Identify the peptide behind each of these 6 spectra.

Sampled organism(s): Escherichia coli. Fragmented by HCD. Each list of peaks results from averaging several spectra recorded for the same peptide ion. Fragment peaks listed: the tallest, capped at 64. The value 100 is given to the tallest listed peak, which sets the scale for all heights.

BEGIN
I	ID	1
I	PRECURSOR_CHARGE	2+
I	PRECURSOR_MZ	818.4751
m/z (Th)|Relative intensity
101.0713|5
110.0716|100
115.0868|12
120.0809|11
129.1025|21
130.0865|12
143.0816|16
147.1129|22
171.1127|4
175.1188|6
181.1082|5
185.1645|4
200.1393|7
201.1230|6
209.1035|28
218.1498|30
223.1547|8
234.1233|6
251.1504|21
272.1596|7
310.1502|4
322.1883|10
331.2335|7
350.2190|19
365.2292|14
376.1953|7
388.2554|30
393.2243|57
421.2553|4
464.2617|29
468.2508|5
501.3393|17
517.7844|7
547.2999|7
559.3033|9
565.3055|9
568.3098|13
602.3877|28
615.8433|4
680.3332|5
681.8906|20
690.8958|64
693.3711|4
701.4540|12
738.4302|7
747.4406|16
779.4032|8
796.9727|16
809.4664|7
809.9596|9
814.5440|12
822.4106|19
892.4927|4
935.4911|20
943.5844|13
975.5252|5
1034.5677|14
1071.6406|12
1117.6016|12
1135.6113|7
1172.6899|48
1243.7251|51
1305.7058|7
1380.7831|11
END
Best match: (carb)-VLHATQELVTLGLAK
Estimated confidence: 99%
Alternatives: nothing close
Chemical formula: C73H126N20O22
Calculated monoisotopic mass: 1634.9356 Da
From protein: NADP-dependent malic enzyme (maeB, P76558)
Annotated peaks: 110.0716 (imm(H)), 690.8958 (y(13) 2+), 393.2243 (b(3)), 1243.7251 (y(12)), 1172.6899 (y(11)), 218.1498 (y(2)), 388.2554 (y(4)), 464.2617 (b(4)), 602.3877 (y(6)), 209.1035 (internal-HA), 147.1129 (y(1)), 129.1025 (y(1)-H2O), 251.1504 (internal-LH), 935.4911 (b(8)), 681.8906 (y(13)-H2O 2+), 822.4106 (b(7)), 501.3393 (y(5)), 143.0816 (b(1)), 747.4406 (y(14) 2+), 365.2292 (a(3)), 1034.5677 (b(9)), 568.3098 (b(10) 2+), 943.5844 (y(9)), 130.0865 (y(1)-NH3), 814.5440 (y(8)), 1117.6016 (b(10)-H2O), 701.4540 (y(7)), 1071.6406 (y(10)), 115.0868 (a(1)), 1380.7831 (y(13)), 322.1883 (internal-LHA), 565.3055 (b(5)), 559.3033 (b(10)-H2O 2+), 809.9596 (precursor-NH3 2+), 223.1547 (internal-LH-CO), 809.4664 (precursor-H2O 2+), 517.7844 (b(9) 2+), 272.1596 (internal-TLG), 738.4302 (y(14)-H2O 2+), 200.1393 (y(2)-H2O), 1135.6113 (b(10)), 547.2999 (b(5)-H2O), 331.2335 (y(3)), 1305.7058 (b(12)), 201.1230 (y(2)-NH3), 468.2508 (b(8) 2+), 181.1082 (internal-HA-CO), 101.0713 (imm(Q)), 310.1502 (internal-HAT), 615.8433 (b(11)-H2O 2+), 171.1127 (internal-LG), 693.3711 (b(6))

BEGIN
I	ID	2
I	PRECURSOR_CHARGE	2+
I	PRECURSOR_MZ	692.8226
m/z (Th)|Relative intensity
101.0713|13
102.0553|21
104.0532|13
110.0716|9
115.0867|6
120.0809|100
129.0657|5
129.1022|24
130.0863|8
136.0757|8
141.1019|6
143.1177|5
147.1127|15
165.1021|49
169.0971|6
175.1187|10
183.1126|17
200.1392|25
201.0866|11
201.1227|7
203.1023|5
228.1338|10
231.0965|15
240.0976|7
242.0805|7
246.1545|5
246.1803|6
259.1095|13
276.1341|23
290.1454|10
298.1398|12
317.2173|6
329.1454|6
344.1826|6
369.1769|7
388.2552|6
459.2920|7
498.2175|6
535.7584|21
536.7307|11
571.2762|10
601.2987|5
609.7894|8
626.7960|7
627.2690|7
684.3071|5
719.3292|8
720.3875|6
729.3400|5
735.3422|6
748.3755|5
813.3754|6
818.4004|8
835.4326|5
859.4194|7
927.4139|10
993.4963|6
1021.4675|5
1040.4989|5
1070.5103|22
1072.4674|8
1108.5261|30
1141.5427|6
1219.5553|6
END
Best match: FQ(deam)DGTDFNAAAVK
Estimated confidence: 99%
Alternatives: nothing close
Chemical formula: C61H89N15O22
Calculated monoisotopic mass: 1383.6307 Da
From protein: Glutathione-binding protein GsiB (gsiB, P75797)
Annotated peaks: 120.0809 (imm(F)), 1108.5261 (y(11)), 129.1022 (y(1)-H2O), 147.1127 (y(1)), 259.1095 (b(2)-H2O), 130.0863 (y(1)-NH3), 818.4004 (y(8)-NH3), 459.2920 (y(5)), 388.2552 (y(4)), 993.4963 (y(10)), 1219.5553 (y(12)-H2O), 317.2173 (y(3)), 246.1803 (y(2)), 835.4326 (y(8)), 684.3071 (precursor-NH3 2+)

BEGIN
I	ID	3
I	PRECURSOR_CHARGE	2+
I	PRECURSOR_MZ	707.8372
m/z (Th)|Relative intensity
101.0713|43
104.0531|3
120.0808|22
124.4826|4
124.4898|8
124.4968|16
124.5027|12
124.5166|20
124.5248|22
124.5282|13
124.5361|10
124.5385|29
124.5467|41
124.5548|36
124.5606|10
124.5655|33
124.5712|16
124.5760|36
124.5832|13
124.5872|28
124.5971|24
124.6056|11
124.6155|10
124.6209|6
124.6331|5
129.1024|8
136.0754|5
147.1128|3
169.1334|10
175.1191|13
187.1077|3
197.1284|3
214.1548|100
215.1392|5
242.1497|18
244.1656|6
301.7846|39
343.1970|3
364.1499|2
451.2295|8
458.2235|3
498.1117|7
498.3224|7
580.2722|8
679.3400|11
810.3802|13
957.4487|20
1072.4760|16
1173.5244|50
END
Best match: (cam)-ALTDFMVEFER
Estimated confidence: 99%
Alternatives: nothing close
Chemical formula: C63H95N15O20S
Calculated monoisotopic mass: 1413.6599 Da
From protein: Phosphoserine aminotransferase (serC, P23721)
Annotated peaks: 214.1548 (a(2)), 1173.5244 (y(9)), 101.0713 (a(1)), 120.0808 (imm(F)), 957.4487 (y(7)), 242.1497 (b(2)), 1072.4760 (y(8)), 175.1191 (y(1)), 810.3802 (y(6)), 679.3400 (y(5)), 451.2295 (y(3)), 580.2722 (y(4)), 104.0531 (imm(M)), 343.1970 (b(3)), 458.2235 (b(4)), 364.1499 (internal-TDF)

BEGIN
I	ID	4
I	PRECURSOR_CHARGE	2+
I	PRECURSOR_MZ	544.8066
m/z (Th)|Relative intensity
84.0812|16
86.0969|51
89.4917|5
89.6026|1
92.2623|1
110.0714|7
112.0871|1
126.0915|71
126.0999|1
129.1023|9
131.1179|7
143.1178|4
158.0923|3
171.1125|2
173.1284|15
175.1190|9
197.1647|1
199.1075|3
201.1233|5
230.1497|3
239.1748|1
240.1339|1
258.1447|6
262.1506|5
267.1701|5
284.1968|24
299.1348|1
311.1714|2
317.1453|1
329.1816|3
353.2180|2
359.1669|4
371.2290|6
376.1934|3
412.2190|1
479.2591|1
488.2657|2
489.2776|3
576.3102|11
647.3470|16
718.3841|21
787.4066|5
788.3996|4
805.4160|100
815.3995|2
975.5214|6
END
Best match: LK(ac)SAASLNSR
Estimated confidence: 99%
Alternatives: nothing close
Chemical formula: C45H81N15O16
Calculated monoisotopic mass: 1087.5986 Da
Annotated peaks: 805.4160 (y(8)), 126.0915 (imm(K(ac)-NH3)), 86.0969 (imm(L/I)), 284.1968 (b(2)), 718.3841 (y(7)), 647.3470 (y(6)), 173.1284 (internal-SL-CO), 576.3102 (y(5)), 175.1190 (y(1)), 371.2290 (b(3)), 258.1447 (internal-K(ac)S), 975.5214 (y(9)), 787.4066 (y(8)-H2O), 262.1506 (y(2)), 267.1701 (b(2)-NH3), 201.1233 (internal-SL), 788.3996 (y(8)-H2O M+1), 143.1178 (imm(K(ac))), 359.1669 (y(3)-NH3), 489.2776 (y(4)), 158.0923 (y(1)-NH3), 329.1816 (internal-K(ac)SA), 230.1497 (internal-K(ac)S-CO), 376.1934 (y(3)), 488.2657 (y(9) 2+), 353.2180 (b(3)-H2O), 311.1714 (internal-K(ac)SA-H2O), 240.1339 (internal-K(ac)S-H2O), 112.0871 (imm(R-NH3)), 317.1453 (internal-SAAS), 479.2591 (y(9)-H2O 2+)

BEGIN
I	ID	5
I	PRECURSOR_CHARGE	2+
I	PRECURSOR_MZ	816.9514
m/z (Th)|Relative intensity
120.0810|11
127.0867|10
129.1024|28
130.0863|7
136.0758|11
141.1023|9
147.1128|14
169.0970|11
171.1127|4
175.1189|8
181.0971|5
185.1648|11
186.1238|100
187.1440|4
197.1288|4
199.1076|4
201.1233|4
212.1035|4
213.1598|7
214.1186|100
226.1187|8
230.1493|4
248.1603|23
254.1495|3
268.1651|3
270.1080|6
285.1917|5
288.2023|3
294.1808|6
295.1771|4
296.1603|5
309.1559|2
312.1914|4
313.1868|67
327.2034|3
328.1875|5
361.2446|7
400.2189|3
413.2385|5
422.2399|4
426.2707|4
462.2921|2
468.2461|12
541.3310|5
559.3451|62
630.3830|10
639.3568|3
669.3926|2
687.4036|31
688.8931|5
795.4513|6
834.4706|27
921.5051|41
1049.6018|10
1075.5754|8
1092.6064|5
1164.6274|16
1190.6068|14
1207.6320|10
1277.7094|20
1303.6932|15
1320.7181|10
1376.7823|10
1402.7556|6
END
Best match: NVVLDK(carb)SFGAPTITK
Estimated confidence: 99%
Alternatives: nothing close
Chemical formula: C73H121N19O23
Calculated monoisotopic mass: 1631.8883 Da
From protein: Chaperonin GroEL (groEL, P0A6F5)
Annotated peaks: 186.1238 (a(2)), 214.1186 (b(2)), 313.1868 (b(3)), 559.3451 (y(5)), 921.5051 (y(9)), 687.4036 (y(7)), 129.1024 (y(1)-H2O), 834.4706 (y(8)), 248.1603 (y(2)), 1303.6932 (y(12)-NH3), 1190.6068 (y(11)-NH3), 147.1128 (y(1)), 120.0810 (imm(F)), 185.1648 (internal-VL-CO), 169.0970 (internal-AP), 630.3830 (y(6)), 1207.6320 (y(11)), 1320.7181 (y(12)), 141.1023 (internal-AP-CO), 226.1187 (internal-GAP), 1075.5754 (y(10)-NH3), 213.1598 (internal-VL), 361.2446 (y(3)), 130.0863 (y(1)-NH3), 1402.7556 (y(13)-NH3), 294.1808 (internal-PTI-H2O), 181.0971 (internal-PT-H2O), 285.1917 (a(3)), 1092.6064 (y(10)), 328.1875 (internal-VLD), 541.3310 (y(5)-H2O), 413.2385 (internal-PTIT), 296.1603 (b(3)-NH3), 312.1914 (internal-PTI), 199.1076 (internal-PT), 295.1771 (b(3)-H2O), 426.2707 (b(4)), 171.1127 (internal-PT-CO), 230.1493 (y(2)-H2O), 400.2189 (b(7) 2+), 462.2921 (y(4)), 669.3926 (y(7)-H2O)

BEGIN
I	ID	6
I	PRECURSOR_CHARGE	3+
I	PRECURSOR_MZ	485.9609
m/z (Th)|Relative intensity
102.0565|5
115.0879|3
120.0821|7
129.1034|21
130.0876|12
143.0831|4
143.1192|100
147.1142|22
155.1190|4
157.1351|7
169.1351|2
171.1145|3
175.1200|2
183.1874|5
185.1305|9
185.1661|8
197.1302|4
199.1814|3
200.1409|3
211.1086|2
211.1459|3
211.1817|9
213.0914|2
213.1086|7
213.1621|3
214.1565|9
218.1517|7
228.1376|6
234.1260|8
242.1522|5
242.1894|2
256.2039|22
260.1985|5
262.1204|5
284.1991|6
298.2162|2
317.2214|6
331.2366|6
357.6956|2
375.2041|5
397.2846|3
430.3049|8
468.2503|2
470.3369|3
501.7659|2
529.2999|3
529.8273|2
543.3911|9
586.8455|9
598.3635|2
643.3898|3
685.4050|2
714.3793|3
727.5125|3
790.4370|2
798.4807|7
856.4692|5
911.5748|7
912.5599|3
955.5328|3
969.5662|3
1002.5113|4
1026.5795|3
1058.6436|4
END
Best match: (cam)-LINFLLRPDVAK
Estimated confidence: 99%
Alternatives: nothing close
Chemical formula: C68H114N18O17
Calculated monoisotopic mass: 1454.8609 Da
From protein: Spermidine/putrescine-binding periplasmic protein (potD, P0AFK9)
Annotated peaks: 143.1192 (a(1)), 147.1142 (y(1)), 256.2039 (a(2)), 129.1034 (y(1)-H2O), 130.0876 (y(1)-NH3), 586.8455 (y(10) 2+), 234.1260 (internal-NF-CO), 218.1517 (y(2)), 911.5748 (y(8)), 120.0821 (imm(F)), 228.1376 (internal-IN), 284.1991 (b(2)), 317.2214 (y(3)), 262.1204 (internal-NF), 375.2041 (internal-INF), 1058.6436 (y(9)), 200.1409 (y(2)-H2O), 643.3898 (y(11) 2+), 529.2999 (y(5)), 171.1145 (b(1)), 213.0914 (internal-PD), 685.4050 (y(6)), 529.8273 (y(9) 2+)